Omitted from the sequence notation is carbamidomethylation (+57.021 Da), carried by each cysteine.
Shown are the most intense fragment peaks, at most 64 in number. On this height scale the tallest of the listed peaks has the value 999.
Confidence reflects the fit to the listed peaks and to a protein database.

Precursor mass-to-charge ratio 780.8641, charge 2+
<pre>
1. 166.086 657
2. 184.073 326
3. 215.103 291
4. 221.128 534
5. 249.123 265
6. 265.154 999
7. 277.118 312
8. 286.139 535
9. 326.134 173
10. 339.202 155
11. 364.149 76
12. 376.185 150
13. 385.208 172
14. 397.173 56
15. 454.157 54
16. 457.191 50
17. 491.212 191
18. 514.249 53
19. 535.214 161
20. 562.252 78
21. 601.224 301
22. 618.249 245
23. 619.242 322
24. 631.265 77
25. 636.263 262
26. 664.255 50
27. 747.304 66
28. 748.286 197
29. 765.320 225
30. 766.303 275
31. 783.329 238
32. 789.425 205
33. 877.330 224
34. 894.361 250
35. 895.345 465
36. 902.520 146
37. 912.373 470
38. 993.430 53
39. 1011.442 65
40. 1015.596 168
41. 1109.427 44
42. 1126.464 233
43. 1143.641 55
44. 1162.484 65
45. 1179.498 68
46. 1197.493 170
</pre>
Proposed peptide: TFDNSAFEVDAVVF
Probability correct: 99%
Other possibilities: none
Monoisotopic mass: 1559.7144 Da | Error: -0.5 ppm | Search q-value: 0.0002 | Neutral mass: 1559.714 Da | Cleavage: one end was not made by the enzyme | Stretches of unproven order: T1-F2, N4-A6
Annotation: 166.086 = y1, 215.103 = internal VD, 221.128 = a2, 249.123 = b2, 265.154 = y2, 277.118 = internal FE, 286.139 = internal VDA, 364.149 = b3, 376.185 = internal FEV, 385.208 = internal VDAV, 491.212 = internal FEVD, 618.249 = b6-H2O, 636.263 = b6, 765.320 = b7-H2O, 766.303 = b7-NH3, 783.329 = b7, 894.361 = b8-H2O, 895.345 = b8-NH3, 912.373 = b8, 993.430 = b9-H2O, 1011.442 = b9, 1126.464 = b10, 1179.498 = b11-H2O, 1197.493 = b11

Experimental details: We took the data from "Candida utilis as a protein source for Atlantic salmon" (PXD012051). The sample was taken from Salmo salar. Proteolysis: trypsin. The instrument in this experiment was Q Exactive.